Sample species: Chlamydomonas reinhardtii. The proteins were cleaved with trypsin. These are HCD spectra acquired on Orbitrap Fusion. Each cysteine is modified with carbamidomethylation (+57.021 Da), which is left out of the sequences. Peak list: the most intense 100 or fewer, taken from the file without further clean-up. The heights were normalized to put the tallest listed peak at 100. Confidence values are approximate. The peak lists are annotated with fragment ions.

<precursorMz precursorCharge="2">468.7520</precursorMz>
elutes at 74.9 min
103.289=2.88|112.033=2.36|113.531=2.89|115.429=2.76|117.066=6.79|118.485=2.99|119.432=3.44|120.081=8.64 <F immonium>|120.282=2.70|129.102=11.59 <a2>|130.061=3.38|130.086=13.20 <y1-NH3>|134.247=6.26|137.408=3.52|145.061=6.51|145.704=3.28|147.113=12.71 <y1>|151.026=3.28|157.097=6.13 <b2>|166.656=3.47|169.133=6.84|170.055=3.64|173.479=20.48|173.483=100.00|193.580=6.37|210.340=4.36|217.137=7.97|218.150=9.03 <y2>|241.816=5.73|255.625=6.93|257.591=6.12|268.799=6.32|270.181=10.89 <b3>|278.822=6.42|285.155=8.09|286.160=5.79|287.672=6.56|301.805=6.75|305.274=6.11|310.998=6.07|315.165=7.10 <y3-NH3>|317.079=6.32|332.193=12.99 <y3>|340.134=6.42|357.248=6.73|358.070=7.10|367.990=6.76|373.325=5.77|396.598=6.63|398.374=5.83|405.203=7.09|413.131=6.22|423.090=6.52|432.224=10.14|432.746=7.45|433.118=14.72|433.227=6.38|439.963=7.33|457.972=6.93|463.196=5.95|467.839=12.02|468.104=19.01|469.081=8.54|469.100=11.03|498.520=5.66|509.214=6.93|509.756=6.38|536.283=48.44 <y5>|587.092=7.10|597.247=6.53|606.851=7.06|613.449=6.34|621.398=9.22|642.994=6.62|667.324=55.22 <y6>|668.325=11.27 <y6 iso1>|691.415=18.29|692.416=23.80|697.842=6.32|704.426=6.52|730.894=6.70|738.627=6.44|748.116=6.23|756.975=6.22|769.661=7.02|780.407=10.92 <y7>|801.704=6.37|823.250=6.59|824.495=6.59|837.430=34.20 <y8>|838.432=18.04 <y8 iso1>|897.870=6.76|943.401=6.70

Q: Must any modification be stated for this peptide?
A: No, none to report.

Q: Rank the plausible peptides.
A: VGIMGFNAK
Posterior probability: 0.99

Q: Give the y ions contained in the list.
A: y1, y2, y3, y5, y6, y7 and y8.